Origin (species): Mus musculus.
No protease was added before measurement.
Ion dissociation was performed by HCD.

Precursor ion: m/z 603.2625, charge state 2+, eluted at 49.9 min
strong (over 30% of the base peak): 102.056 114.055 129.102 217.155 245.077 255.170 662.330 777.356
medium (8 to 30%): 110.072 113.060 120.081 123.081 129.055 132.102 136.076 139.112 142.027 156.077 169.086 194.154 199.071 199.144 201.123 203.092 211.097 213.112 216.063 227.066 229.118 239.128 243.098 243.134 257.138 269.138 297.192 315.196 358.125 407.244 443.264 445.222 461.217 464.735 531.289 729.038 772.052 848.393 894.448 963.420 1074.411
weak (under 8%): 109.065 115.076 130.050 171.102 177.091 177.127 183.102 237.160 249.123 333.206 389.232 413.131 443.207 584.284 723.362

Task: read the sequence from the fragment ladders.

The precursor is at m/z 603.2625, its charge is 2+, and its neutral mass is 1204.510 Da.

y series, read from the C-terminus, starting from water plus a proton (19.018):
y1 132.102: +113.084 = L/I
y ion 531.289: +399.187 = an open gap
y ion 662.330: +131.041 = M
y ion 777.356: +115.026 = D
y ion 848.393: +71.037 = A
y ion 963.420: +115.027 = D
Mass difference, last y ion to MH+: 242.10 = a gap consistent with N + Q

b series, read from the N-terminus, beginning at a proton (1.007):
b1 114.055: +113.048 = A with the terminal +42.01
b2 243.098: +129.043 = E
b3 358.125: +115.027 = D
b ion 1074.411: +716.286 = an open gap
Whole peptide (MH+, less water) minus the last b ion: 113.10 = L/I

Sequence with mass gaps: (+42.01)-AEDADM[399.187 Da]L. I and L are not distinguished.

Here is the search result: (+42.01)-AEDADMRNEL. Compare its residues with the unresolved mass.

- RNE: calculated 399.187, observed 399.187
Whole peptide: calculated 1204.503 Da, measured 1204.510.

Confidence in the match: 99%
Explained peaks:
| m/z | ion |
|---|---|
| 102.056 | immonium E |
| 114.055 | b1 |
| 132.102 | y1 |
| 243.098 | b2 |
| 243.134 | y2-H2O |
| 358.125 | b3 |
| 531.289 | y4 |
| 662.330 | y5 |
| 777.356 | y6 |
| 848.393 | y7 |
| 963.420 | y8 |
| 1074.411 | b9 |